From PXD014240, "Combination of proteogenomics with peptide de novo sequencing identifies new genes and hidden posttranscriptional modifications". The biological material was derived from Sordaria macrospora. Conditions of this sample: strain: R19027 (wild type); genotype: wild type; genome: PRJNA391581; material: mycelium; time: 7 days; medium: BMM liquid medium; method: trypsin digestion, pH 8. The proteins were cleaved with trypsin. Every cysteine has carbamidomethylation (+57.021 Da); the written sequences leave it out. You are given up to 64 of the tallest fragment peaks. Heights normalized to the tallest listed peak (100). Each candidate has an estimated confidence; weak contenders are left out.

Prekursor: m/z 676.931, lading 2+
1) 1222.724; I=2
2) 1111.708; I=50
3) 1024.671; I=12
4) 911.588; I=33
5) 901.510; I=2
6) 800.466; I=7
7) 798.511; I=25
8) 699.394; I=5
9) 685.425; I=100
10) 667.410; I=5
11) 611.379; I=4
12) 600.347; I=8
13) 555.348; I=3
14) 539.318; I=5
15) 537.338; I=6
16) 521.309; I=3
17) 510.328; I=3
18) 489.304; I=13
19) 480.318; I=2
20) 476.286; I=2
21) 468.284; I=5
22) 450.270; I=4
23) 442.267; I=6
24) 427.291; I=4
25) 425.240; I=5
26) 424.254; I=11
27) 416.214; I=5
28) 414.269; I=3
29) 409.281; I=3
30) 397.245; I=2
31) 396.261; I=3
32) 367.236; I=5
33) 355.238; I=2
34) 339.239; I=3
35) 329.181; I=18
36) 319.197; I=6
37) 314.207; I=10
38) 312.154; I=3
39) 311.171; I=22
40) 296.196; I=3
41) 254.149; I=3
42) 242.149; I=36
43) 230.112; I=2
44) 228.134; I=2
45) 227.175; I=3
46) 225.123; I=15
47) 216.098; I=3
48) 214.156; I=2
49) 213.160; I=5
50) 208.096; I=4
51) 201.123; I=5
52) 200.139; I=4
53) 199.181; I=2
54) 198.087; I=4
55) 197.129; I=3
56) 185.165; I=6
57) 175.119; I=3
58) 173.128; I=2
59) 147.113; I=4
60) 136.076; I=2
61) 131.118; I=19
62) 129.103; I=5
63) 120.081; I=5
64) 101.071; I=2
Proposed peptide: IQSILIPVGLTAK [secure]
PTMs: none
Calculated monoisotopic mass: 1351.8439 Da
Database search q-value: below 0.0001
Source protein: Proline--tRNA ligase (SMACR_01158, A0A8S8ZFQ8)
Protein positions: 323-335
Species: Sordaria macrospora
Observed mass: 1351.847 Da
Peak labels: 101.071: immonium Q; 129.103: y1-H2O; 147.113: y1; 197.129: int PV; 198.087: int QS-H2O; 199.181: int IL-CO; 200.139: y2-H2O; 201.123: y2-NH3; 214.156: a2; 216.098: int QS; 225.123: b2-NH3; 227.175: int IL; 242.149: b2; 254.149: int PVG; 296.196: int SIL-H2O; 311.171: b3-H2O; 312.154: b3-NH3; 314.207: int SIL; 319.197: y3; 329.181: b3; 367.236: int IPVG; 414.269: y4-H2O; 424.254: b4-H2O; 425.240: b4-NH3; 427.291: int SILI; 442.267: b4; 468.284: int PVGLT; 489.304: y5; 537.338: b5-H2O; 539.318: int PVGLTA; 555.348: b5; 611.379: y12-H2O(2+); 667.410: y7-H2O; 685.425: y7; 798.511: y8; 911.588: y9; 1024.671: y10; 1111.708: y11; 1222.724: y12-NH3